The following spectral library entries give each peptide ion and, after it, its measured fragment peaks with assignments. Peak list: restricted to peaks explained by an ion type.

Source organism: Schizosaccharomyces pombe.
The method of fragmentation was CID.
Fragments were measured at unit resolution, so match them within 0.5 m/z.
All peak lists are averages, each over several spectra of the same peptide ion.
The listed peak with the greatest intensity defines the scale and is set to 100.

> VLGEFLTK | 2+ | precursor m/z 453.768
  185.20[13.16] = a2
  213.20[14.93] = b2
  444.50[13.17] = precursor-H2O++
  508.20[2.68] = y4
  677.30[3.01] = y6-NH3
  694.40[100.00] = y6
  695.40[13.18] = y6 isotope
  807.40[4.01] = y7
  808.40[1.58] = y7 isotope
Match confidence: fairly high, 95%

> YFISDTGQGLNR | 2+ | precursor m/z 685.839
  283.10[26.73] = a2
  289.20[12.05] = y2
  311.20[34.67] = b2
  424.20[13.17] = b3
  459.40[30.69] = y4
  511.20[6.47] = b4
  530.90[22.99] = y10++
  587.40[12.37] = y5
  608.30[7.87] = b5-H2O
  626.30[13.48] = b5
  644.40[38.89] = y6
  677.00[81.88] = precursor-H2O++
  727.30[13.33] = b6
  745.40[43.70] = y7
  746.50[6.50] = y7 isotope
  766.30[9.12] = b7-H2O
  860.40[31.32] = y8
  861.50[6.59] = y8 isotope
  894.40[6.75] = b8-H2O
  912.30[14.51] = b8
  947.40[100.00] = y9
  948.50[18.14] = y9 isotope
  1042.50[7.13] = y10-H2O
  1060.50[51.37] = y10
  1061.70[13.02] = y10 isotope
  1064.50[7.43] = b10-H2O
  1082.50[10.07] = b10
Match confidence: high, 99%

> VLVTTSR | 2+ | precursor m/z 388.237
  175.20[6.05] = y1
  185.20[18.91] = a2
  213.10[25.83] = b2
  284.20[2.09] = a3
  312.20[7.91] = b3
  363.20[5.34] = y3
  413.30[1.94] = b4
  464.20[24.35] = y4
  563.30[100.00] = y5
  564.40[3.04] = y5 isotope
  676.40[4.47] = y6
Match confidence: high, 99%

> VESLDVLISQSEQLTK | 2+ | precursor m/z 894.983
  489.40[8.99] = y4
  618.30[13.09] = y5
  623.20[7.52] = y11++
  705.40[22.99] = y6
  756.40[16.67] = b7
  781.40[9.49] = y14++
  833.40[19.37] = y7
  845.50[10.70] = y15++
  852.50[7.37] = b8-NH3
  869.50[36.04] = b8
  870.50[10.80] = b8 isotope
  920.50[100.00] = y8
  921.50[16.75] = y8 isotope
  956.50[8.01] = b9
  1016.50[14.71] = y9-NH3
  1033.50[38.84] = y9
  1034.60[7.46] = y9 isotope
  1084.60[9.00] = b10
  1128.60[7.54] = y10-H2O
  1146.50[32.52] = y10
  1171.50[10.21] = b11
  1245.60[9.78] = y11
  1300.50[7.22] = b12
  1360.80[7.49] = y12
  1428.70[14.90] = b13
  1541.80[16.98] = b14
  1624.80[9.72] = b15-H2O
  1642.80[24.04] = b15
Match confidence: high, 99%

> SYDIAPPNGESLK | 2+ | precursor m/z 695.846
  223.10[1.59] = a2
  251.10[1.28] = b2
  366.10[9.95] = b3
  367.20[1.05] = b3 isotope
  451.30[3.55] = a4
  461.20[3.55] = b4-H2O
  479.20[5.89] = b4
  504.20[3.28] = y10-H2O++
  522.30[5.77] = a5
  532.20[16.10] = b5-H2O
  533.30[2.26] = y5
  550.20[40.48] = b5
  551.30[4.37] = b5 isotope
  686.70[2.50] = precursor-H2O++
  824.50[2.39] = y8-NH3
  841.40[100.00] = y8
  842.40[37.18] = y8 isotope
  912.50[23.99] = y9
  913.50[9.49] = y9 isotope
  1025.50[2.50] = y10
  1026.60[1.37] = y10 isotope
  1140.60[2.71] = y11
  1141.60[1.49] = y11 isotope
Match confidence: high, 99%